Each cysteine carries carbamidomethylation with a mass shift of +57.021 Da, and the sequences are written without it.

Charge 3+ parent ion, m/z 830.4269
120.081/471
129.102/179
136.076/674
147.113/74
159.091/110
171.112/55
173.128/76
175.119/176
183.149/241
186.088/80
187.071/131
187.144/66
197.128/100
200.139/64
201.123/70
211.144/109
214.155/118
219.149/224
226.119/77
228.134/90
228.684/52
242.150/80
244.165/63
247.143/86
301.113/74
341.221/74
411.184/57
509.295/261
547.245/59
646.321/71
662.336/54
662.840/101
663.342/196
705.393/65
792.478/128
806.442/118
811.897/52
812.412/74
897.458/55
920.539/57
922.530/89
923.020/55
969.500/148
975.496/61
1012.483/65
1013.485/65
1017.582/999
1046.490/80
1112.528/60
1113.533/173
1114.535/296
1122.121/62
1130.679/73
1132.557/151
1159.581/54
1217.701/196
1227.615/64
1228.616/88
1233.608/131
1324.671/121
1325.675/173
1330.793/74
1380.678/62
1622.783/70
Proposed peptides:
1. QLGELGLGVGANFTYYTTEATKR, probability 90%
PTMs: none
Theoretical neutral mass: 2488.2598 Da
Error: -0.4 ppm
Matched intensity: 30%
Bond coverage: 9 of 22
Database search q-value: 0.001
Order not shown by the fragments: Q1-L2, G3-V9, G10-N12, T18-K22
What each peak is: 120.081: Imm-F; 136.076: Imm-Y; 175.119: y1; 214.155: a2; 228.134: int GLG; 242.150: b2; 341.221: int LGLG; 411.184: b4-NH3; 705.393: y6; 806.442: y7; 811.897: y14^2; 969.500: y8; 1132.557: y9; 1233.608: y10; 1380.678: y11; 1622.783: y14

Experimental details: Enzyme used for proteolysis: trypsin. These are HCD spectra acquired on Q Exactive HF.